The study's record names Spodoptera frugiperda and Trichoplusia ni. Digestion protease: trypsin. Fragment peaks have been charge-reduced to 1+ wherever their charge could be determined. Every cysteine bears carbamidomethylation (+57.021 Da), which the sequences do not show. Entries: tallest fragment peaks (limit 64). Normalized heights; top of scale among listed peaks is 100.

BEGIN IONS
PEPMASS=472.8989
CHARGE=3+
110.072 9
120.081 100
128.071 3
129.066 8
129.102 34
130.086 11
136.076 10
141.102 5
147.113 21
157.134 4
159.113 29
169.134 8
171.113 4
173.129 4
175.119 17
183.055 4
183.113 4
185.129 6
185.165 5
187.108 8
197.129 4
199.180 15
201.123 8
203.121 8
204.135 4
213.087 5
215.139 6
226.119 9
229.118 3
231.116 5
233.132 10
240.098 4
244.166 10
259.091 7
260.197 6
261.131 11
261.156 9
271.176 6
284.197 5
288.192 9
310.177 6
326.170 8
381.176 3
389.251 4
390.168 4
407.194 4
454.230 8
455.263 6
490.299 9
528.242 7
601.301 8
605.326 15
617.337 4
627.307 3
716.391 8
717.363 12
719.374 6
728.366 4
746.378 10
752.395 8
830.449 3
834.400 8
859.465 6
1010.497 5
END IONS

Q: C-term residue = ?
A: Lysine, written K.

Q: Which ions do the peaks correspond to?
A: 147.11: y1 +K; 389.25: y3 +NK; 490.30: y4 +T; 605.33: y5 +D; 752.40: y6 +F; 390.17: b3 +M(+15.99)LE; 129.10: y1-18; 130.09: y1-17; 1010.50: y8-17; 197.13: b2-64; 326.17: b3-64; 454.23: b4-64; 601.30: b5-64; 233.13: a2; 120.08: F immonium

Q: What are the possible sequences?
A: M(+15.99)LEQFFDTNKK
Match probability: 0.99

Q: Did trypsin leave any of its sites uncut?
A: The chain stayed uncut after K10, which makes 1.

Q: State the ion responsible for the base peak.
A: At m/z 120.081: F immonium, corresponding to the immonium ion of phenylalanine.

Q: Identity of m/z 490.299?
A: m/z 490.299: y4, the last 4 residues (TNKK), charge 1+.